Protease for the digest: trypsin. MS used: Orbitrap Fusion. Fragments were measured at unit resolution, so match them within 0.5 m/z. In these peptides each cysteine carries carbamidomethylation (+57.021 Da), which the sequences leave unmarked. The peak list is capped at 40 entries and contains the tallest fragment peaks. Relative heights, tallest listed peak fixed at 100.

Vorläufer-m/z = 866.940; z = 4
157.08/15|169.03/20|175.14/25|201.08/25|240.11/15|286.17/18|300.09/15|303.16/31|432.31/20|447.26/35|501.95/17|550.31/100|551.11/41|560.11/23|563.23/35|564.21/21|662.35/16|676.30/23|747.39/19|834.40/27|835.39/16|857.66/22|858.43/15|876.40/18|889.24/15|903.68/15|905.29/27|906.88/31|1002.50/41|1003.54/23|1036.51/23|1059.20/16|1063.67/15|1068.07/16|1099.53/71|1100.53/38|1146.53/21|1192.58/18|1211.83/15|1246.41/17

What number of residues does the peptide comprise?
33 residues in total.

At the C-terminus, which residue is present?
It is arginine (R).

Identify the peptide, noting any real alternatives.
LADFIESVVAEGVEQALSAHAVEPPASALMEQR, confident

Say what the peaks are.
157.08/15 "a2 or y1-H2O"|169.03/20 "?"|175.14/25 "y1"|201.08/25 "?"|240.11/15 "?"|286.17/18 "y2-NH3"|300.09/15 "b3"|303.16/31 "y2"|432.31/20 "y3"|447.26/35 "b4"|501.95/17 "y9 2+"|550.31/100 "y10 2+"|551.11/41 "?"|560.11/23 "?"|563.23/35 "y4"|564.21/21 "?"|662.35/16 "?"|676.30/23 "y5"|747.39/19 "y6"|834.40/27 "y7"|835.39/16 "y7 isotope"|857.66/22 "?"|858.43/15 "?"|876.40/18 "?"|889.24/15 "?"|903.68/15 "?"|905.29/27 "y8"|906.88/31 "?"|1002.50/41 "y9"|1003.54/23 "?"|1036.51/23 "?"|1059.20/16 "y20-H2O 2+"|1063.67/15 "?"|1068.07/16 "y20 2+"|1099.53/71 "y10"|1100.53/38 "y10 isotope"|1146.53/21 "y22 2+ or a11"|1192.58/18 "?"|1211.83/15 "?"|1246.41/17 "y24 2+"

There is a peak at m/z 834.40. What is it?
m/z 834.40 is assigned as y7, that is, the last 7 residues (SALMEQR), charge 1+.

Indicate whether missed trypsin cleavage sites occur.
No site was missed.

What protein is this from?
3-hydroxyisobutyryl-CoA hydrolase (echA9, I7GDU3), residues 191 to 223.